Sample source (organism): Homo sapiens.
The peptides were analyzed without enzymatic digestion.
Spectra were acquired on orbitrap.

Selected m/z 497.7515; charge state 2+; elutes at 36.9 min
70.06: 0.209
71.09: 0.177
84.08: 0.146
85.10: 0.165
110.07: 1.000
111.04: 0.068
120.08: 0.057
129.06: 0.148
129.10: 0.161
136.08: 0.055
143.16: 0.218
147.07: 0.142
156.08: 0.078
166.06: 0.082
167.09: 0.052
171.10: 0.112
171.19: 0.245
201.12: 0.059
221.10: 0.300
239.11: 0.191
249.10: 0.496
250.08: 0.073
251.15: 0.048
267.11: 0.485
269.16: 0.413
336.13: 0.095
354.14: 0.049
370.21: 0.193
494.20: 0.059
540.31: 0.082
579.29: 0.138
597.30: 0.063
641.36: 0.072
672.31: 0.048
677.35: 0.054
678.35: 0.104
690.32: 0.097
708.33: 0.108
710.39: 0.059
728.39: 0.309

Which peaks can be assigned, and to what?
y2 +HL at 269.16 | y3 +T at 370.21 | y5 +GI at 540.31 | y6 +T at 641.36 | y7 +S at 728.39 | b2 +EH at 267.11 | b3 +S at 354.14 | y2-H2O at 251.15 | y7-H2O at 710.39 | b2-H2O at 249.10 | b3-H2O at 336.13 | b5-H2O at 494.20 | b7-H2O at 708.33 | a2 at 239.11 | immonium H at 110.07

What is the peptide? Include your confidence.
EHSTGITHL
Probability: 99%
Runners-up: -

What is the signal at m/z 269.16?
At m/z 269.16 the ion is y2, which denotes the last 2 residues (HL), charge 1+.